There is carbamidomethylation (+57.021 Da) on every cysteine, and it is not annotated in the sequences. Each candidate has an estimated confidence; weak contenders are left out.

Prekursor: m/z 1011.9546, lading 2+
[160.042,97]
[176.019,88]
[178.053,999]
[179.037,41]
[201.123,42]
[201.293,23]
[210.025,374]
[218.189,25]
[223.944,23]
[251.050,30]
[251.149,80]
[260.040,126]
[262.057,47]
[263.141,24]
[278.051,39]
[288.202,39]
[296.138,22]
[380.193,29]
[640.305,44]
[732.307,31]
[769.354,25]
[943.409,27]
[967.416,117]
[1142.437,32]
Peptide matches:
1. LHESEEAFIPDDSSQYR: 90%
Elemental formula: C87H127N23O33
Calculated mass: 2021.8967 Da
Error: -1.0 ppm
Intensity explained: 12%
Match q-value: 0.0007
Residues whose order the peaks leave open: L1-H2, S4-F8, P10-D12, S13-R17
Marked peaks:
mz,ion
967.416,y8
251.149,b2
640.305,y5
380.193,b3
943.409,b8

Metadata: Taxon: Mus musculus. Conditions of this sample: strain: C57BL/6J; material: testis; time: 8 weeks of age; extract: calmodulin immunoprecipitation eluate. Proteins were cut into peptides with trypsin. Which instrument? Q Exactive HF. Charge deconvolution was applied to those fragments whose charge was readable.